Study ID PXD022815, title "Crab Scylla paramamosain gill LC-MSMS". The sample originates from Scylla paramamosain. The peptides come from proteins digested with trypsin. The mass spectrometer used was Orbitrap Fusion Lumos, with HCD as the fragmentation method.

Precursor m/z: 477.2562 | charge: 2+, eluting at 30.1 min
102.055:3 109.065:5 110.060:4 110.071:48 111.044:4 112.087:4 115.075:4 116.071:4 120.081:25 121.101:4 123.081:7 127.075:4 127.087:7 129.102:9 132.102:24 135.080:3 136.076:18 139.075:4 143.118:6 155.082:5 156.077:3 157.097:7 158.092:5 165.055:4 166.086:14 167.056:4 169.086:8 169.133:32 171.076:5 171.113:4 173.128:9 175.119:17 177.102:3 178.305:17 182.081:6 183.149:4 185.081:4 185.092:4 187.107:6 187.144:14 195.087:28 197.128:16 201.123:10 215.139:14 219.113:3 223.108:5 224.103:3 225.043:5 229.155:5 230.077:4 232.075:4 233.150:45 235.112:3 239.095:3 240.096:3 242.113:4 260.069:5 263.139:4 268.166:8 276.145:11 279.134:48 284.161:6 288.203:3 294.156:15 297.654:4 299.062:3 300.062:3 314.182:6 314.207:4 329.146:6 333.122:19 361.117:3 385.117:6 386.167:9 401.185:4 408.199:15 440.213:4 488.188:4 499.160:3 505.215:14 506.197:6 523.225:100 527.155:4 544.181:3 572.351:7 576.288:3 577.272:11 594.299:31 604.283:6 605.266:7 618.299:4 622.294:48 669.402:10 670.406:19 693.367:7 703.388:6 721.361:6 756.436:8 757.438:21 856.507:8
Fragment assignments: 132.102 -> y1 +L, 233.150 -> y2 +T, 195.087 -> b2 +HG, 294.156 -> b3 +V, 408.199 -> b4 +N, 523.225 -> b5 +D, 622.294 -> b6 +V, 721.361 -> b7 +V, 215.139 -> y2-18, 314.207 -> y3-18, 276.145 -> b3-18, 505.215 -> b5-18, 506.197 -> b5-17, 604.283 -> b6-18, 605.266 -> b6-17, 594.299 -> a6, 693.367 -> a7, 329.146 -> VND internal, 386.167 -> GVND internal, 110.071 -> Imm-H
Call: HGVNDVVTL
P(correct): 99%
Modified residues: none
Calculated mass: 952.4978 Da
Precursor error: +0.1 ppm
Bonds covered: 7 of 8
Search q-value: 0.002
Source protein: 60S ribosomal protein L7a (O3P69_005995, A0AAW0U953)
Position in protein: 144-152
Neutral mass: 952.498 Da
Termini: one end was not made by the enzyme